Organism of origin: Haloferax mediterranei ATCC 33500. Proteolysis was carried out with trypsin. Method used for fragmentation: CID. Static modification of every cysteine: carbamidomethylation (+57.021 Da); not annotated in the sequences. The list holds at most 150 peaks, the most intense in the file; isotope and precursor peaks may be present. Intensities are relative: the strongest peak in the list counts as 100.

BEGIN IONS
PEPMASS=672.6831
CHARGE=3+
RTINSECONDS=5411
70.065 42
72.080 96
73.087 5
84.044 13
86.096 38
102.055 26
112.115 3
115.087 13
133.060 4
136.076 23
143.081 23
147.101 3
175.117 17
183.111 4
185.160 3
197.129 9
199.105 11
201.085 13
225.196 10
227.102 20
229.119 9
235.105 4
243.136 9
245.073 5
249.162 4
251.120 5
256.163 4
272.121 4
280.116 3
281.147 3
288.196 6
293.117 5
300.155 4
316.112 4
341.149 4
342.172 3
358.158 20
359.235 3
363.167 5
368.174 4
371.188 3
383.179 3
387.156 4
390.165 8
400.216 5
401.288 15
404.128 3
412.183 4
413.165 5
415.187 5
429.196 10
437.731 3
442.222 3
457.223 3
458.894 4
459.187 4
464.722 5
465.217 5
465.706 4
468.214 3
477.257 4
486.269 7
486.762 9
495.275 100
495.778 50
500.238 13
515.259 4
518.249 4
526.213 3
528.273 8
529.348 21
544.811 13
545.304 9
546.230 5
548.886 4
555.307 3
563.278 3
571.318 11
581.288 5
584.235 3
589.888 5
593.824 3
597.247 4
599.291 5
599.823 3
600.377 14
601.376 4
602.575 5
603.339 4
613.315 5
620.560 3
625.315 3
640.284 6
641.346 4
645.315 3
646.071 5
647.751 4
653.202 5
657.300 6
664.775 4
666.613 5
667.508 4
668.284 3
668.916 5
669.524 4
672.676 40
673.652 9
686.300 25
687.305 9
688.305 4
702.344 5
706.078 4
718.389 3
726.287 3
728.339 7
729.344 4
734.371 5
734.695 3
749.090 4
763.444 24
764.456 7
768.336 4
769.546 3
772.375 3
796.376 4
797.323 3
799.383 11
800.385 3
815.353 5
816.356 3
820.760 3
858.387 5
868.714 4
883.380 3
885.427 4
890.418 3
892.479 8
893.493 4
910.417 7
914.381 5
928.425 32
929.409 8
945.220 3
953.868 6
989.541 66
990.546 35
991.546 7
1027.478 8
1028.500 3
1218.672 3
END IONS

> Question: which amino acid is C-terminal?
Arginine [R].

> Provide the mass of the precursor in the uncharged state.
Subtract 1.00728 from the m/z and multiply the result by 3: 2015.027 Da.

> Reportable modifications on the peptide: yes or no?
No, none to report.

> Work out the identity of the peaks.
175.117 (y1+ +R); 401.288 (y3+ +II); 529.348 (y4+ +Q); 600.377 (y5+ +A); 763.444 (y6+ +Y); 892.479 (y7+ +E); 989.541 (y8+ +P); 495.275 (y8++); 544.811 (y9++ +V); 143.081 (b2+ +AA); 272.121 (b3+ +E); 387.156 (b4+ +D); 500.238 (b5+ +L); 686.300 (b7+ +AD); 799.383 (b8+ +I); 928.425 (b9+ +E); 1027.478 (b10+ +V); 486.269 (y8-H2O++); 486.762 (y8-NH3++); 668.284 (b7-H2O+); 910.417 (b9-H2O+); 115.087 (a2+); 672.676 (precursor+++); 197.129 (int VP); 201.085 (int AE); 227.102 (int PE); 229.119 (int DL); 235.105 (int YA); 243.136 (int IE); 300.155 (int DLA); 316.112 (int AED); 358.158 (int EDL); 363.167 (int YAQ); 390.165 (int PEY); 429.196 (int AEDL); 702.344 (int PEYAQI); 70.065 (imm. P); 72.080 (imm. V); 84.044 (imm. E-H2O); 86.096 (imm. L/I); 102.055 (imm. E); 136.076 (imm. Y); 495.778 (y8++ M+1); 601.376 (y5+ M+1); 687.305 (b7+ M+1); 688.305 (b7+ M+2); 800.385 (b8+ M+1); 990.546 (y8+ M+1); 991.546 (y8+ M+2)

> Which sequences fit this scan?
AAEDLADIEVPEYAQIIR
Certainty: 99%

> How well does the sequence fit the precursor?
The calculated value is m/z 672.6810, and the resulting error is +3.1 ppm.

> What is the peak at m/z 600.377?
You are looking at y5+ at m/z 600.377, which corresponds to the last 5 residues (AQIIR), charge 1+.

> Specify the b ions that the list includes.
b2, b3, b4, b5, b7, b8, b9 and b10.

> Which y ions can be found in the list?
y1, y3, y4, y5, y6, y7, y8 and y9.